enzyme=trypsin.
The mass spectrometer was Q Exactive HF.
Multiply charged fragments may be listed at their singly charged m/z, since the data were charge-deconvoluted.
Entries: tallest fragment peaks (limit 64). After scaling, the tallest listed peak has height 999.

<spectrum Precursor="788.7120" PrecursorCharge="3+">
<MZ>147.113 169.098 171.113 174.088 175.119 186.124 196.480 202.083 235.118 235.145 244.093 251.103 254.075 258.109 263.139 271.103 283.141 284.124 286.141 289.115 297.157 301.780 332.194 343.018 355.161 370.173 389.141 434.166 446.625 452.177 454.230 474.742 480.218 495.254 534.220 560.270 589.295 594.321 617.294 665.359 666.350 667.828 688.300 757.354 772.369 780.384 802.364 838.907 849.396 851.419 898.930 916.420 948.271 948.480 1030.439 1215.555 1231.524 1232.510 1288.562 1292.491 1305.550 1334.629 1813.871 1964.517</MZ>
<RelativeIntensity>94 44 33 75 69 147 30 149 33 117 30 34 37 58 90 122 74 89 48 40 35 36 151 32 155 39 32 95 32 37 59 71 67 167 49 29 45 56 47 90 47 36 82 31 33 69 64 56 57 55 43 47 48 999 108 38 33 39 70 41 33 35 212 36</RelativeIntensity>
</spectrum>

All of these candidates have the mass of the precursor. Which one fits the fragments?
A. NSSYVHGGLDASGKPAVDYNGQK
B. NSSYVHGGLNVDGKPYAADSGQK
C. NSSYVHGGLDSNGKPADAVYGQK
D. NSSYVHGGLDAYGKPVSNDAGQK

NSSYVHGGLDSNGKPADAVYGQK, labeled C. The b and y ion matches total 10 for A, 8 for B, 20 for C and 10 for D.

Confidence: high, 99%
Ion assignments:
- y1, 147.11
- int(PA), 169.10
- int(GL), 171.11
- a2, 174.09
- int(GK), 186.12
- b2, 202.08
- int(YV-CO), 235.15
- int(SY), 251.10
- int(ADA), 258.11
- int(YV), 263.14
- b3-H2O, 271.10
- int(PAD), 284.12
- int(GLD), 286.14
- b3, 289.12
- y3, 332.19
- int(PADA), 355.16
- b4-H2O, 434.17
- b4, 452.18
- int(PADAV), 454.23
- y9++, 474.74
- y4, 495.25
- b5-NH3, 534.22
- y5, 594.32
- int(PADAVY), 617.29
- y6, 665.36
- y13++, 667.83
- b6, 688.30
- b15++, 757.35
- y7, 780.38
- y17++, 838.91
- y8, 851.42
- y18-NH3++, 898.93
- y9, 948.48
- b10, 1030.44
- b12, 1231.52
- b13, 1288.56
- y18, 1813.87